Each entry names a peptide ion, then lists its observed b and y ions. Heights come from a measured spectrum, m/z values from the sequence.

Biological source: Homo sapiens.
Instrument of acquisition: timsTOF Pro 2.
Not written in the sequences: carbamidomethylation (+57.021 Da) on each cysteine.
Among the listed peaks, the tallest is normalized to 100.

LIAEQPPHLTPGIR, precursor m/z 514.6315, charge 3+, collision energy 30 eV
x=298.2125 y=37 [b3], x=345.2245 y=32 [y3], x=397.2376 y=36 [y7++], x=442.2773 y=56 [y4], x=445.7640 y=60 [y8++], x=494.2903 y=100 [y9++], x=500.2847 y=34 [b9++], x=543.3250 y=45 [y5]
x=550.8086 y=28 [b10++], x=622.8409 y=7 [y11++], x=656.4090 y=16 [y6], x=658.3595 y=40 [y12++], x=714.9016 y=34 [y13++], x=793.4679 y=31 [y7], x=890.5207 y=40 [y8], x=987.5734 y=50 [y9]
x=1100.6099 y=33 [b10], x=1115.6320 y=15 [y10]

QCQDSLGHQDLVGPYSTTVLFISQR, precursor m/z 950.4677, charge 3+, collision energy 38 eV
x=390.2096 y=68 [y3], x=503.2936 y=85 [y4], x=585.2357 y=41 [b10++], x=641.7776 y=60 [b11++], x=650.3621 y=43 [y5], x=691.3119 y=53 [b12++], x=706.3826 y=61 [y12++], x=719.8226 y=42 [b13++]
x=732.2981 y=23 [b6], x=734.8934 y=50 [y13++], x=763.4461 y=47 [y6], x=849.8807 y=100 [b15++], x=862.5145 y=53 [y7], x=963.5622 y=58 [y8], x=1043.9785 y=70 [b19++], x=1064.6099 y=33 [y9]
x=1100.5206 y=63 [b20++], x=1151.6418 y=22 [y10], x=1169.4640 y=31 [b10], x=1174.0548 y=43 [b21++], x=1230.5968 y=41 [b22++], x=1381.6165 y=19 [b12], x=1567.8479 y=9 [y14]

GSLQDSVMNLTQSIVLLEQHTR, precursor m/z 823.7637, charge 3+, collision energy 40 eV
x=541.2841 y=45 [y4], x=670.3267 y=100 [y5], x=687.3308 y=36 [b7], x=712.8964 y=46 [y12++], x=769.4385 y=27 [y13++], x=783.4108 y=30 [y6], x=826.4600 y=64 [y14++], x=891.9802 y=21 [y15++]
x=896.4948 y=60 [y7], x=941.5144 y=41 [y16++], x=985.0304 y=48 [y17++], x=995.5632 y=55 [y8]

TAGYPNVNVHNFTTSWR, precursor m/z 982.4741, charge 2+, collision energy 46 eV
x=393.1768 y=100 [b4], x=448.2303 y=77 [y3], x=549.2780 y=55 [y4], x=650.3256 y=78 [y5], x=703.3409 y=94 [b7], x=817.3839 y=61 [b8], x=911.4370 y=62 [y7], x=1048.4958 y=65 [y8]
x=1147.5643 y=55 [y9], x=1261.6073 y=70 [y10], x=1571.7714 y=61 [y13]

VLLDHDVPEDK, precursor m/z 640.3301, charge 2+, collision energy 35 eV
x=391.1823 y=62 [y3], x=441.2708 y=69 [b4], x=488.2351 y=77 [y4], x=693.3566 y=53 [b6], x=702.3304 y=42 [y6], x=792.4250 y=84 [b7], x=954.4163 y=45 [y8], x=1018.5204 y=42 [b9]
x=1067.5004 y=100 [y9]

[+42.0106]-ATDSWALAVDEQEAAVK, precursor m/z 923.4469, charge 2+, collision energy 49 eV
x=330.1296 y=33 [b3], x=388.2554 y=17 [y4], x=417.1616 y=34 [b4], x=603.2409 y=31 [b5], x=674.2780 y=100 [b6], x=774.3992 y=16 [y7], x=787.3621 y=12 [b7], x=858.3992 y=12 [b8]
x=889.4261 y=32 [y8], x=957.4677 y=18 [b9], x=988.4946 y=13 [y9], x=1059.5317 y=31 [y10], x=1172.6157 y=43 [y11], x=1243.6528 y=2 [y12]